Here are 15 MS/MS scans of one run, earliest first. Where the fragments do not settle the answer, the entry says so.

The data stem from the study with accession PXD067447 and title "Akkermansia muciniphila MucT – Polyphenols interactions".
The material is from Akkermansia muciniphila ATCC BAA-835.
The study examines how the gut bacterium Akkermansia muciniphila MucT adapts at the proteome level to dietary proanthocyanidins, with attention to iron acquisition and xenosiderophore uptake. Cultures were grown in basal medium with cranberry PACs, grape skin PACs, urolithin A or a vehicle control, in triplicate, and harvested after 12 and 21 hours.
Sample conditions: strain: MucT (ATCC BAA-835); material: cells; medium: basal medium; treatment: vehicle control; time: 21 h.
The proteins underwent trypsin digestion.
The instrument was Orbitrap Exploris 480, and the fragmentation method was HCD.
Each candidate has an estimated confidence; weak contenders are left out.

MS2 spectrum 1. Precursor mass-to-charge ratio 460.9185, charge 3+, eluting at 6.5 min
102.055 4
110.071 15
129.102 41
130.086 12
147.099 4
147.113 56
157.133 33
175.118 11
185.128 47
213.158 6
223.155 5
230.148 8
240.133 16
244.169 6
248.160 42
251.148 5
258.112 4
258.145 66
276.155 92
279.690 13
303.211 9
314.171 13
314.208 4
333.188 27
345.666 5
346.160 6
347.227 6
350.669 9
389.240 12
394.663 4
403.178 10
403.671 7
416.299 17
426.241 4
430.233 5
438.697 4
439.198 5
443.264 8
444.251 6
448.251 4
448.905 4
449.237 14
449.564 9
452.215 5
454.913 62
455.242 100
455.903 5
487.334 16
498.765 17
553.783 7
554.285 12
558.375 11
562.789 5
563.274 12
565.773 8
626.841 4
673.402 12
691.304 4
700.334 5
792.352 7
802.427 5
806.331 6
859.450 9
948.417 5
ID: QKQHGEDAAIKR (prob. 99%)
Modified residues: none
Calculated monoisotopic mass: 1379.7270 Da
Species: Akkermansia muciniphila
Observed mass: 1379.734 Da
Labelled peaks: 102.055 = immonium E | 110.071 = immonium H | 157.133 = AI-CO internal | 175.118 = y1 | 185.128 = AI internal | 240.133 = b2-NH3 | 244.169 = y4²⁺ | 279.690 = y5²⁺ | 303.211 = y2 | 345.666 = b6-H2O²⁺ | 346.160 = b6-NH3²⁺ | 403.178 = b7-H2O²⁺ | 403.671 = b7-NH3²⁺ | 416.299 = y3 | 430.233 = y8²⁺ | 438.697 = b8-H2O²⁺ | 439.198 = b8-NH3²⁺ | 454.913 = parent-H2O³⁺ | 455.242 = parent-NH3³⁺ | 487.334 = y4 | 498.765 = y9²⁺ | 553.783 = y10-H2O²⁺ | 554.285 = y10-NH3²⁺ | 558.375 = y5 | 562.789 = y10²⁺ | 626.841 = y11²⁺ | 673.402 = y6 | 691.304 = b6-NH3 | 802.427 = y7 | 806.331 = b7-NH3 | 859.450 = y8 | 948.417 = b9-NH3

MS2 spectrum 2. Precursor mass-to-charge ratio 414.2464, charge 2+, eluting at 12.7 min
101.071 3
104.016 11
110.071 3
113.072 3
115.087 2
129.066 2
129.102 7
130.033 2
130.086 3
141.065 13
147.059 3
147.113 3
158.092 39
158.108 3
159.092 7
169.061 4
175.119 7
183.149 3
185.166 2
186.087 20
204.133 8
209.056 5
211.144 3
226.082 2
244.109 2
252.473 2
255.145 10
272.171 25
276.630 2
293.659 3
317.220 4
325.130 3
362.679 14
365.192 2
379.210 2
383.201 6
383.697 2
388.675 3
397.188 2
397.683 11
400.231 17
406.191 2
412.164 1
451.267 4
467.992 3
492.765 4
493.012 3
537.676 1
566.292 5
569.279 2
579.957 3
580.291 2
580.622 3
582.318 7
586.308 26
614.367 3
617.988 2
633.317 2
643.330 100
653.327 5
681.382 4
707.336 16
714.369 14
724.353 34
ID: RPAWAVK (prob. 75%)
Observed mass: 826.478 Da
Labelled peaks: 129.102 = y1-H2O | 130.086 = y1-NH3 | 147.113 = y1 | 159.092 = immonium W | 317.220 = y3 | 582.318 = b5 | 681.382 = b6
Another precursor seems to contribute: NAGWQPR, charge 2, m/z 414.71; its peaks: 175.119 = y1 | 186.087 = b2 | 272.171 = y2 | 400.231 = y3 | 586.308 = y4 | 643.330 = y5 | 714.369 = y6

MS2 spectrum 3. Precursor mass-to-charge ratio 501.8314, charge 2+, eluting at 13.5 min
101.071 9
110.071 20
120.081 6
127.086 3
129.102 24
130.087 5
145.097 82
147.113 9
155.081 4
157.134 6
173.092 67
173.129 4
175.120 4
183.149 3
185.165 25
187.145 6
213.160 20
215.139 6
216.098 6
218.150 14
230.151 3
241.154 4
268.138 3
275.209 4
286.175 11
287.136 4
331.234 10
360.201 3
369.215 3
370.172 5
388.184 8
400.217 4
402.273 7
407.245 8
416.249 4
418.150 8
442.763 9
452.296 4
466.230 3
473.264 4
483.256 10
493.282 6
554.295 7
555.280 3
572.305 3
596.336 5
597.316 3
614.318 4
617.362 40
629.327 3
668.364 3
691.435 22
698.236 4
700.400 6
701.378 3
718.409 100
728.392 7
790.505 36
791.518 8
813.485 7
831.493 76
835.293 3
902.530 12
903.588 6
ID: VLVTTLTKK (prob. 99%)
Modified residues: none
Calculated monoisotopic mass: 1001.6485 Da
Species: Akkermansia muciniphila
Observed mass: 1001.648 Da
Labelled peaks: 129.102 = y1-H2O | 130.087 = y1-NH3 | 147.113 = y1 | 185.165 = a2 | 213.160 = b2 | 275.209 = y2 | 452.296 = y8²⁺ | 691.435 = y6 | 790.505 = y7 | 903.588 = y8
Another precursor seems to contribute: TALTNTAIAK, charge 2, m/z 502.29; its peaks: 173.092 = b2 | 218.150 = y2 | 286.175 = b3 | 331.234 = y3 | 402.273 = y4 | 617.362 = y6 | 718.409 = y7 | 831.493 = y8 | 902.530 = y9

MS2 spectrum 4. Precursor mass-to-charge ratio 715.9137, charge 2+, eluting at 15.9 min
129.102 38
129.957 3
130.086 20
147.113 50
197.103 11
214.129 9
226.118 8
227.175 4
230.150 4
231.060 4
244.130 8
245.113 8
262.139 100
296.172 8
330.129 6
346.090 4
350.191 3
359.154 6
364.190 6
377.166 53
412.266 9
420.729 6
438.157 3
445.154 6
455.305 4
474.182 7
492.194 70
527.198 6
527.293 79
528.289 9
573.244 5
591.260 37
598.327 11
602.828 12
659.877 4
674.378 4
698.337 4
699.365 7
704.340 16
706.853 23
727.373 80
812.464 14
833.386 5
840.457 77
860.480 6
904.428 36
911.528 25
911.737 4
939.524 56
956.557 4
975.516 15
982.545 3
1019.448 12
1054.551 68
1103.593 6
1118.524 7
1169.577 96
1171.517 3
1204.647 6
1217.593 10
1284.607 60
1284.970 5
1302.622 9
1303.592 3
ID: LLTKDSVEEKIR (prob. 90%)
Modified residues: none
Calculated monoisotopic mass: 1429.8140 Da
Species: Akkermansia muciniphila
Observed mass: 1429.813 Da
Labelled peaks: 227.175 = b2 | 602.828 = y10²⁺ | 674.378 = y5 | 860.480 = y7 | 975.516 = y8 | 1103.593 = y9 | 1204.647 = y10
Another precursor seems to contribute: GRVVDAEIVDDDK, charge 2, m/z 715.86; its peaks: 147.113 = y1 | 214.129 = b2 | 262.139 = y2 | 377.166 = y3 | 412.266 = b4 | 492.194 = y4 | 527.293 = b5 | 591.260 = y5 | 598.327 = b6 | 704.340 = y6 | 727.373 = b7 | 833.386 = y7 | 840.457 = b8 | 904.428 = y8 | 939.524 = b9 | 1019.448 = y9 | 1054.551 = b10 | 1118.524 = y10 | 1169.577 = b11 | 1217.593 = y11 | 1284.607 = b12

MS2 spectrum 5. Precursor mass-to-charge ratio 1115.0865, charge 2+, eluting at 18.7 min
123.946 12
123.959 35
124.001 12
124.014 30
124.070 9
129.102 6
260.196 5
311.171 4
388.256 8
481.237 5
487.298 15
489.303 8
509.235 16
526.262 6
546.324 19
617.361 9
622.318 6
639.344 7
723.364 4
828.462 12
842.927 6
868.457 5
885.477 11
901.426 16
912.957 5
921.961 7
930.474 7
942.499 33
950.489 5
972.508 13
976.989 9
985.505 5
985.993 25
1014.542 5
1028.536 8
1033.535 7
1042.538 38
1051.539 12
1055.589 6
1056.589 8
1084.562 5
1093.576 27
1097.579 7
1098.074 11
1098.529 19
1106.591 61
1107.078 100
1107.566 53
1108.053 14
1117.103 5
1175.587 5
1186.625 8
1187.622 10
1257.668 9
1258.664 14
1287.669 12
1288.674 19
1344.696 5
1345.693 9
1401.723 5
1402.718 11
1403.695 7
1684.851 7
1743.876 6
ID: TTKRPSGVDIMASGPNAGTQLK (prob. 99%)
Modified residues: none
Calculated monoisotopic mass: 2228.1583 Da
Species: Akkermansia muciniphila
Observed mass: 2228.158 Da
Labelled peaks: 129.102 = y1-H2O | 260.196 = y2 | 388.256 = y3 | 487.298 = b4 | 489.303 = y4 | 546.324 = y5 | 617.361 = y6 | 828.462 = y8 | 868.457 = y9-NH3 | 885.477 = y9 | 912.957 = b19-NH3²⁺ | 942.499 = b9 | 972.508 = y10 | 976.989 = b20-NH3²⁺ | 985.505 = b20²⁺ | 1033.535 = b21-NH3²⁺ | 1055.589 = b10 | 1106.591 = parent-NH3²⁺ | 1186.625 = b11 | 1187.622 = b11 M+1 | 1257.668 = b12 | 1258.664 = b12 M+1 | 1287.669 = y13 | 1344.696 = b13 | 1401.723 = b14 | 1402.718 = y14

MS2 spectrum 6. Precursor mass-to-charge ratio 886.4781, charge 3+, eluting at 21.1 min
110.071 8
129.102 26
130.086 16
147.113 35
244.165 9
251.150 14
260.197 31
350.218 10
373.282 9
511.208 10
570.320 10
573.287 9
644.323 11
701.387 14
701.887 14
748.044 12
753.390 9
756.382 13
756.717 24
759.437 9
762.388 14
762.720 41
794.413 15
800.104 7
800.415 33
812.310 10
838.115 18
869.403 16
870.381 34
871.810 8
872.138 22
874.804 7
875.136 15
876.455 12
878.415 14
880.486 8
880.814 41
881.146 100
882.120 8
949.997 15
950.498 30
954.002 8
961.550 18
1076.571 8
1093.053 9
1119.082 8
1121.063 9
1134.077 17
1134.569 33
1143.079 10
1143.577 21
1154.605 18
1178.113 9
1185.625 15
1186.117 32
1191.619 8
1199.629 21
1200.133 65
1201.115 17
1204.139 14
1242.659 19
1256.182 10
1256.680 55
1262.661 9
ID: TINRLEKFHYVPREDGGNGTLLK (prob. 90%)
Modified residues: none
Calculated monoisotopic mass: 2656.4085 Da
Species: Akkermansia muciniphila
Observed mass: 2656.412 Da
Labelled peaks: 110.071 = immonium H | 129.102 = y1-H2O | 130.086 = y1-NH3 | 147.113 = y1 | 260.197 = y2 | 373.282 = y3 | 570.320 = b9²⁺ | 701.387 = b11²⁺ | 701.887 = b11²⁺ M+1 | 759.437 = y8 | 880.486 = parent-H2O³⁺ | 880.814 = parent-NH3³⁺ | 881.146 = parent-NH3³⁺ M+1 | 949.997 = b15²⁺ | 950.498 = b15²⁺ M+1 | 1134.077 = b20-H2O²⁺ | 1134.569 = b20-NH3²⁺ | 1143.079 = b20²⁺ | 1143.577 = b20²⁺ M+1 | 1199.629 = b21²⁺

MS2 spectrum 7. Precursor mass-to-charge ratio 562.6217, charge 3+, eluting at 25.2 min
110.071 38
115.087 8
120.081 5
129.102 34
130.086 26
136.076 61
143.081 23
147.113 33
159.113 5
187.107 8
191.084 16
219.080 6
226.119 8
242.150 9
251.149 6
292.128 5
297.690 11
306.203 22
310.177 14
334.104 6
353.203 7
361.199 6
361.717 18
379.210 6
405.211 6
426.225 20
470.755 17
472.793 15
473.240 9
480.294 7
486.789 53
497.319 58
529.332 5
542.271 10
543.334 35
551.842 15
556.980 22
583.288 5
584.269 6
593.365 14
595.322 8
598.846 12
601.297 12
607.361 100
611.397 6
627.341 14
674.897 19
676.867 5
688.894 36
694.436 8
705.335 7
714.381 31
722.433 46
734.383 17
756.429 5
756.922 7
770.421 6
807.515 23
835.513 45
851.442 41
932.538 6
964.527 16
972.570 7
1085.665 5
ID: SMDVTGYSTKIAGEVK (prob. 90%)
Modified residues: none
Calculated monoisotopic mass: 1684.8342 Da
Species: Akkermansia muciniphila
Observed mass: 1684.843 Da
Labelled peaks: 129.102 = y1-H2O | 130.086 = y1-NH3 | 136.076 = immonium Y | 147.113 = y1 | 191.084 = a2 | 219.080 = b2 | 334.104 = b3 | 583.288 = b11-H2O²⁺ | 627.341 = y12²⁺ | 676.867 = y13²⁺ | 734.383 = y14²⁺ | 932.538 = y9
Another precursor seems to contribute: LRLNPQIHLQYYK, charge 3, m/z 562.65; its peaks: 310.177 = y2 | 473.240 = y3 | 497.319 = b4 | 601.297 = y4 | 714.381 = y5 | 722.433 = b6 | 835.513 = b7 | 851.442 = y6 | 964.527 = y7 | 972.570 = b8

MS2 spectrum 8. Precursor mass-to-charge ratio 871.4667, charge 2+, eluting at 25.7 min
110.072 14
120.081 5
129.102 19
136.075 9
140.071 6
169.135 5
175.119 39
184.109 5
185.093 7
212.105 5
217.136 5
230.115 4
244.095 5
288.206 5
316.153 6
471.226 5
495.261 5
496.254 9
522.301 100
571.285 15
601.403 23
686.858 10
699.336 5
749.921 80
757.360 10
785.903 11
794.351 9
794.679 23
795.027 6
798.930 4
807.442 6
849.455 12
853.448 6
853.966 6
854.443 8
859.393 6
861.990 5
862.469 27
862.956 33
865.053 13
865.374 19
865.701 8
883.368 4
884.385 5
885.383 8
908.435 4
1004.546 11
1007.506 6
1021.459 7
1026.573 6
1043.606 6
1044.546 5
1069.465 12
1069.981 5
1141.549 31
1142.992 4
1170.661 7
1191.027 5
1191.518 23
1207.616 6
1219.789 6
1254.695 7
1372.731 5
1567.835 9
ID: AGDLNIDGNRDVTLIR (prob. 90%)
Modified residues: none
Calculated monoisotopic mass: 1740.9119 Da
Species: Akkermansia muciniphila
Observed mass: 1740.919 Da
Labelled peaks: 175.119 = y1 | 244.095 = b3 | 288.206 = y2 | 316.153 = DVT internal | 471.226 = b5 | 522.301 = y9²⁺ | 601.403 = y5 | 699.336 = b7 | 749.921 = y13²⁺ | 798.930 = y14-NH3²⁺ | 807.442 = y14²⁺ | 862.469 = parent-H2O²⁺ | 862.956 = parent-NH3²⁺ | 1026.573 = y9-NH3 | 1043.606 = y9 | 1141.549 = b11 | 1254.695 = y11-NH3 | 1567.835 = b15

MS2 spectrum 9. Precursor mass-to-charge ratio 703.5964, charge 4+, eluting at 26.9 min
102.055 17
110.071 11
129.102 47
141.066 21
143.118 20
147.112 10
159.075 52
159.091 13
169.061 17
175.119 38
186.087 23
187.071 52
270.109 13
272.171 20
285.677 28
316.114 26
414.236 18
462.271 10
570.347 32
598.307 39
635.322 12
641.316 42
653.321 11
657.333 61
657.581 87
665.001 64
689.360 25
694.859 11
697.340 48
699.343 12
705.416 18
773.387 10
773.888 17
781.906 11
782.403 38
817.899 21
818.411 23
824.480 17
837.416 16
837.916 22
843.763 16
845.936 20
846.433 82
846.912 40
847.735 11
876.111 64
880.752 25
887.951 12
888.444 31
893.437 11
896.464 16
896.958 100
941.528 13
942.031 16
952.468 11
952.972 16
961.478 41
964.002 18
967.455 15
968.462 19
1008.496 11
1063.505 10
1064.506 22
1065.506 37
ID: ANPGDAAAKADYEAKEKIYNELSSQK (prob. 60%)
Observed mass: 2810.356 Da
Labelled peaks: 102.055 = immonium E | 129.102 = y1-H2O | 147.112 = y1 | 169.061 = b2-NH3 | 186.087 = b2 | 657.333 = y24⁴⁺ | 657.581 = y24⁴⁺ M+1 | 699.343 = parent-NH3⁴⁺ | 843.763 = y23³⁺ | 876.111 = y24³⁺ | 968.462 = y8 | 1008.496 = y17²⁺ | 1064.506 = y9-NH3

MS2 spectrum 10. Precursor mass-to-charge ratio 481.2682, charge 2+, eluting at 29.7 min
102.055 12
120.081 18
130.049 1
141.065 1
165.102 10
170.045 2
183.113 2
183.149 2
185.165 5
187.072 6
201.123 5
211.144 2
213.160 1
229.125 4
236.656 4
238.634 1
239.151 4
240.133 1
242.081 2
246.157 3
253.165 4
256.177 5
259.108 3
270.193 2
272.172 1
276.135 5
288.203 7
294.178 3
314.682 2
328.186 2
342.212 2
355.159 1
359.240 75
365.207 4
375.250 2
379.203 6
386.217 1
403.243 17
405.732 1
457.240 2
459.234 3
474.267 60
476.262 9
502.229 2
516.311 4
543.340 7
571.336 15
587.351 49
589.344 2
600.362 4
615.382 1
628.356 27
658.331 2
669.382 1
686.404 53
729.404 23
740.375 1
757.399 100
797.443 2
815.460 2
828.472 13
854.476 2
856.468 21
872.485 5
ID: FQPLPGFR (prob. 98%)
Modified residues: none
Calculated monoisotopic mass: 960.5181 Da
Species: Akkermansia muciniphila
Observed mass: 960.522 Da
Labelled peaks: 120.081 = immonium F | 238.634 = y4²⁺ | 259.108 = b2-NH3 | 276.135 = b2 | 379.203 = y3 | 459.234 = y4-NH3 | 476.262 = y4 | 589.344 = y5 | 669.382 = y6-NH3 | 686.404 = y6 | 797.443 = y7-NH3
Another precursor seems to contribute: VRFPAGEVIDIRA, charge 3, m/z 481.61; its peaks: 246.157 = y2 | 256.177 = b2 | 359.240 = y3 | 403.243 = b3 | 474.267 = y4 | 571.336 = b5 | 587.351 = y5 | 628.356 = b6 | 757.399 = b7 | 815.460 = y7 | 856.468 = b8 | 872.485 = y8

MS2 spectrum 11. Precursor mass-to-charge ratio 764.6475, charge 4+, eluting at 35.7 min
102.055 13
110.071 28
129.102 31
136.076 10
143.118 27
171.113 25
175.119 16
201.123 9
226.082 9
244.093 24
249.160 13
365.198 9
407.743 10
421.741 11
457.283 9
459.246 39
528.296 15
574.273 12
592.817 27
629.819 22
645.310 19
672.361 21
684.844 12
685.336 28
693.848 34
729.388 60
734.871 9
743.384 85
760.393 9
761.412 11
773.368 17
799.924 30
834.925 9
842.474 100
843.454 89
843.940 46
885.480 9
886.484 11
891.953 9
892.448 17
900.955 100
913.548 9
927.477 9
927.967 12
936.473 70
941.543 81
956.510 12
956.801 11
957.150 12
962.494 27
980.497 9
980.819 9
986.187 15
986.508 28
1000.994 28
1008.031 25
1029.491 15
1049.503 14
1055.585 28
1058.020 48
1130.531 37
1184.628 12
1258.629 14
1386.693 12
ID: VASSRLDIVNEADSLVQKTQQQADHFR (prob. 99%)
Modified residues: none
Calculated monoisotopic mass: 3054.5483 Da
Species: Akkermansia muciniphila
Observed mass: 3054.561 Da
Labelled peaks: 102.055 = immonium E | 110.071 = immonium H | 143.118 = a2 | 171.113 = b2 | 175.119 = y1 | 201.123 = SL internal | 226.082 = NE-H2O internal | 244.093 = NE internal | 365.198 = b7²⁺ | 421.741 = b8²⁺ | 459.246 = y3 | 528.296 = b10²⁺ | 574.273 = y4 | 592.817 = b11²⁺ | 629.819 = y10²⁺ | 645.310 = y5 | 684.844 = y11-H2O²⁺ | 685.336 = y11-NH3²⁺ | 693.848 = y11²⁺ | 729.388 = b7 | 734.871 = y12-NH3²⁺ | 743.384 = y12²⁺ | 760.393 = parent-NH3⁴⁺ | 773.368 = y6 | 799.924 = y13²⁺ | 834.925 = y14-NH3²⁺ | 842.474 = b8 | 891.953 = y15-H2O²⁺ | 892.448 = y15-NH3²⁺ | 900.955 = y15²⁺ | 913.548 = a9 | 927.967 = y16-NH3²⁺ | 936.473 = y16²⁺ | 941.543 = b9 | 962.494 = y25³⁺ | 1000.994 = y17²⁺ | 1029.491 = y8 | 1049.503 = y18-NH3²⁺ | 1055.585 = b10 | 1058.020 = y18²⁺ | 1130.531 = y9 | 1184.628 = b11 | 1258.629 = y10 | 1386.693 = y11

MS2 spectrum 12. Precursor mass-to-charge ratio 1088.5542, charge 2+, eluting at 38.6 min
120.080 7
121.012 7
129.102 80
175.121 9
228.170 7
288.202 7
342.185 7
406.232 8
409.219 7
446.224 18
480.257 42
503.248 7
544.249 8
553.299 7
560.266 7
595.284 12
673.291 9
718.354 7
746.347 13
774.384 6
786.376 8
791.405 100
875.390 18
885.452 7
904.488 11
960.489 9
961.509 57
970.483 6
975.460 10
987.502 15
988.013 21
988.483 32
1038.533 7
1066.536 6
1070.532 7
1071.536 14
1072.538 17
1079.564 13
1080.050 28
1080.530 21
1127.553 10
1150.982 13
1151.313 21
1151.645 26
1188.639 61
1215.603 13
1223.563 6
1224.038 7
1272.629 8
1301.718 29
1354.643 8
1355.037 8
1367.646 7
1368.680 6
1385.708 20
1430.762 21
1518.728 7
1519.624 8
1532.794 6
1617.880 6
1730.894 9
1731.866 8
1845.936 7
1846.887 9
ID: TTKDGGWEIVQGLPVDAFSR (prob. 99%)
Modified residues: none
Calculated monoisotopic mass: 2175.0960 Da
Species: Akkermansia muciniphila
Observed mass: 2175.094 Da
Labelled peaks: 120.080 = immonium F | 175.121 = y1 | 409.219 = y3 | 446.224 = b4 | 480.257 = y4 | 503.248 = b5 | 560.266 = b6 | 595.284 = y5 | 718.354 = a7 | 746.347 = b7 | 774.384 = y7-NH3 | 791.405 = y7 | 875.390 = b8 | 904.488 = y8 | 961.509 = y9 | 987.502 = y18²⁺ | 988.013 = y18²⁺ M+1 | 988.483 = b9 | 1070.532 = b10-NH3 | 1072.538 = y10-NH3 | 1079.564 = parent-H2O²⁺ | 1080.050 = parent-NH3²⁺ | 1188.639 = y11 | 1215.603 = b11 | 1272.629 = b12 | 1301.718 = y12 | 1368.680 = b13-NH3 | 1385.708 = b13 | 1430.762 = y13 | 1730.894 = y16 | 1845.936 = y17

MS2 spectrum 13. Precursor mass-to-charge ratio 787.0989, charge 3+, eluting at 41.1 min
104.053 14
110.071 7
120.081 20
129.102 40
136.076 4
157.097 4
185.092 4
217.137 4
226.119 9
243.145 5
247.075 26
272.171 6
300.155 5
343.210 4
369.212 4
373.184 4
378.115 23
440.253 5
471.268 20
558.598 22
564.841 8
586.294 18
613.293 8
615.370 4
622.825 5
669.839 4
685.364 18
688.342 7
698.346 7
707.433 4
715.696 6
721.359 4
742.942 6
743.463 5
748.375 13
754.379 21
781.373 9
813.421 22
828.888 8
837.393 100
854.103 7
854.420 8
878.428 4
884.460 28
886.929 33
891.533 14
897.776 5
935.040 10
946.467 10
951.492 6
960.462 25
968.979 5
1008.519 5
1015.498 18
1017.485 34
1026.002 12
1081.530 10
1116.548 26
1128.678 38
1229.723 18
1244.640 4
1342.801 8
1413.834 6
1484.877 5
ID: MDMISPSIAALTPSLTLKVTNR (prob. 90%)
Modified residues: none
Calculated monoisotopic mass: 2358.2651 Da
Species: Akkermansia muciniphila
Observed mass: 2358.275 Da
Labelled peaks: 104.053 = immonium M | 247.075 = b2 | 369.212 = PSIA internal | 373.184 = y3-NH3 | 378.115 = b3 | 440.253 = PSIAA internal | 471.268 = y4-H2O | 564.841 = y10²⁺ | 615.370 = y11²⁺ | 707.433 = y13²⁺ | 742.942 = y14²⁺ | 891.533 = y17²⁺ | 935.040 = y18²⁺ | 1017.485 = b10 | 1128.678 = y10 | 1229.723 = y11 | 1342.801 = y12 | 1413.834 = y13 | 1484.877 = y14

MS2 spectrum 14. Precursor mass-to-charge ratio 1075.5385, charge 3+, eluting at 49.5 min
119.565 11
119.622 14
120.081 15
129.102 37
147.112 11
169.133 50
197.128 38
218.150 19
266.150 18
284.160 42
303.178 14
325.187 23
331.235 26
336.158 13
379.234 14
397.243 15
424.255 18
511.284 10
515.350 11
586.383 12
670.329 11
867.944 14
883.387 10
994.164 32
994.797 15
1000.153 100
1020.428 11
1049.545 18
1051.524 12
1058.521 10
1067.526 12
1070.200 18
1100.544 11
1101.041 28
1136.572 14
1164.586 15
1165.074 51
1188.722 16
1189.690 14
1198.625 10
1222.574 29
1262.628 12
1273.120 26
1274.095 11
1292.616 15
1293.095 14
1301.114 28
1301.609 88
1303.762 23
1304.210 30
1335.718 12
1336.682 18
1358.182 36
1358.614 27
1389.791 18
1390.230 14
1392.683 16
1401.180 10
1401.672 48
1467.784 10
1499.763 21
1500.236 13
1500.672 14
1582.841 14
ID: AGVPVSLGTDGACSNNSLDMFETMKLAAILAK (prob. 90%)
Modified residues: none
Calculated monoisotopic mass: 3223.5927 Da
Species: Akkermansia muciniphila
Observed mass: 3223.594 Da
Labelled peaks: 120.081 = immonium F | 129.102 = y1-H2O | 147.112 = y1 | 218.150 = y2 | 325.187 = b4 | 331.235 = y3 | 424.255 = b5 | 511.284 = b6 | 515.350 = y5 | 586.383 = y6 | 1100.544 = y20²⁺ | 1101.041 = y20²⁺ M+1 | 1164.586 = y22²⁺ | 1188.722 = y11 | 1292.616 = y25-NH3²⁺ | 1301.114 = y25²⁺ | 1392.683 = y27-NH3²⁺ | 1401.180 = y27²⁺

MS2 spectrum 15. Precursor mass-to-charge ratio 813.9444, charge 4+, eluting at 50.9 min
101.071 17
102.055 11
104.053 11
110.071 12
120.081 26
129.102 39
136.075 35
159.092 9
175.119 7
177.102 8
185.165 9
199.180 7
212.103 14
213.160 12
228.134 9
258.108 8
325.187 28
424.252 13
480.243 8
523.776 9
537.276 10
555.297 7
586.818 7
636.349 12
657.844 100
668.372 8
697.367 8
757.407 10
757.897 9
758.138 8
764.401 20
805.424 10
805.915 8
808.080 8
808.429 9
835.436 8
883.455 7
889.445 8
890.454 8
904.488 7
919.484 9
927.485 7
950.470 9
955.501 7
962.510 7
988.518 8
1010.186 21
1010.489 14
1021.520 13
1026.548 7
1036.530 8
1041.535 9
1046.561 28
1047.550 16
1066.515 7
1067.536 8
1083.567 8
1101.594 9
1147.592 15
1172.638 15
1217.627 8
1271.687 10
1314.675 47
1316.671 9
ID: LVAPLSSASFAGAVIMPNLVPPVADAGAVQAYR (prob. 90%)
Modified residues: none
Calculated monoisotopic mass: 3251.7377 Da
Species: Akkermansia muciniphila
Observed mass: 3251.748 Da
Labelled peaks: 101.071 = immonium Q | 104.053 = immonium M | 120.081 = immonium F | 136.075 = immonium Y | 175.119 = y1 | 185.165 = a2 | 212.103 = PN internal | 213.160 = b2 | 228.134 = NL internal | 258.108 = ADA internal | 325.187 = PNL internal | 424.252 = PNLV internal | 480.243 = PPVAD internal | 537.276 = y4 | 636.349 = y5 | 657.844 = y13²⁺ | 764.401 = y7 | 835.436 = y8 | 950.470 = y9 | 1021.520 = y10 | 1026.548 = b11-H2O | 1083.567 = b12-H2O | 1101.594 = b12 | 1172.638 = b13 | 1217.627 = y12 | 1271.687 = b14 | 1314.675 = y13